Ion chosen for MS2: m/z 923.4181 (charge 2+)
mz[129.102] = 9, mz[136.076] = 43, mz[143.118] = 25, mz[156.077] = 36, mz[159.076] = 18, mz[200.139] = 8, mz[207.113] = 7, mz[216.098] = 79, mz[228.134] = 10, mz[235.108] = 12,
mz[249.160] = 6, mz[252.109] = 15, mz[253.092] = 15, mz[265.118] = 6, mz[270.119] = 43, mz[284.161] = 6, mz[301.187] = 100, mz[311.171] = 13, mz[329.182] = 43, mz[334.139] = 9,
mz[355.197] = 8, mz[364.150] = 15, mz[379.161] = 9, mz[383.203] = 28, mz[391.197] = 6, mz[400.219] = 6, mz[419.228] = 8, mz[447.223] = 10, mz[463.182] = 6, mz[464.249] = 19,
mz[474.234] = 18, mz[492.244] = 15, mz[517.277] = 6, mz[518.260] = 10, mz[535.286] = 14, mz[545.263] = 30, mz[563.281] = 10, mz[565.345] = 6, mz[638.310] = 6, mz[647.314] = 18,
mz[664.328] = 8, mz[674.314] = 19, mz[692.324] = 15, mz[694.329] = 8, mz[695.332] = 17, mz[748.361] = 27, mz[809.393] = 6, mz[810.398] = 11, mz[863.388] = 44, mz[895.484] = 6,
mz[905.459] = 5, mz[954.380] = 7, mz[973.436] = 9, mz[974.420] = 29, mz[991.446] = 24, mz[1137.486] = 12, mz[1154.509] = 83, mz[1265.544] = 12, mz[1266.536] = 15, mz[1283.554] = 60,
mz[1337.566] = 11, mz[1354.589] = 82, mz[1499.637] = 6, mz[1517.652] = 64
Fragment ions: 301.187 [a4], 1154.509 [y9], 1354.589 [y11], 216.098 [b3], 1517.652 [y12], 1283.554 [y10], 863.388 [y7], 329.182 [b4], 136.076 [Y immonium], 270.119 [y2], 156.077 [y1], 974.420 [y8-NH3], 383.203 [y3], 748.361 [y6], 991.446 [y8], 464.249 [a5], 674.314 [b7-H2O], 647.314 [y5], 159.076 [b2], 474.234 [b5-H2O], 252.109 [y2-H2O], 253.092 [y2-NH3], 492.244 [b5], 1266.536 [y10-NH3], 364.150 [YAE internal], 692.324 [b7], 535.286 [a6], 311.171 [b4-H2O], 1137.486 [y9-NH3], 1265.544 [y10-H2O], 235.108 [YA internal], 1337.566 [y11-NH3], 228.134 [IN internal], 563.281 [b6], 973.436 [y8-H2O], 664.328 [a7], 200.139 [IN-CO internal], 207.113 [YA-CO internal], 265.118 [TY internal], 1499.637 [y12-H2O], 391.197 [YIN internal]
Interpretation: TGGIYAEYQDTTYINH (confidence 0.99)
Chemical formula: C82H116N20O29
Monoisotopic mass: 1844.8217 Da
Mass error: -0.0 ppm
Explained intensity: 83%
Bond coverage: 13 of 15
Order not fixed by the main ion series: T1-G2, T12-Y13

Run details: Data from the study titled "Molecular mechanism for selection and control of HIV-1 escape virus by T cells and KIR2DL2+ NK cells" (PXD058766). The study's record names Homo sapiens and Human immunodeficiency virus 1. The sample: strain: CD4.221-C*12:02; material: B lymphoblastoid cells; treatment: HIV-1 NL4-3 PolV472A infection; genotype: virus Pol V472A mutant; time: 3 days post infection; extract: HLA class I peptides (W6/32 immunoprecipitation); fraction: odd fraction pool. No protease was added before measurement. The mass spectrometer used for acquisition was Q Exactive HF.